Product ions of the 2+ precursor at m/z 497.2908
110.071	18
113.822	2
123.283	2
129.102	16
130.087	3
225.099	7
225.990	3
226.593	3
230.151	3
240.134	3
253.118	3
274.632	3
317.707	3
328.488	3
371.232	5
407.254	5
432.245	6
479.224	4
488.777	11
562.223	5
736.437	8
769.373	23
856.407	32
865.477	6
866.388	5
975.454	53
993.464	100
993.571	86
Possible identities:
1) KELKGGKAY: fairly confident
Monoisotopic mass: 992.5655 Da
Mass error: +1.6 ppm
Intensity explained: 30%
Stretches of unproven order: K4-K7, A8-Y9
Fragment assignments:
230.151  a2
240.134  b2-H2O
253.118  y2
371.232  b3
488.777  precursor-NH3^2+
736.437  y7
865.477  y8
993.571  precursor

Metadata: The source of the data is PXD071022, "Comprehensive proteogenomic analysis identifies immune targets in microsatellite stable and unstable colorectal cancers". The sample was taken from Homo sapiens. Sample conditions: material: primary tumor tissue (sigmoid colon); clinical group: colon adenocarcinoma; extract: HLA class I peptides (W6/32 immunoprecipitation). Prep note: protease digestion skipped. Acquisition instrument: Orbitrap Ascend.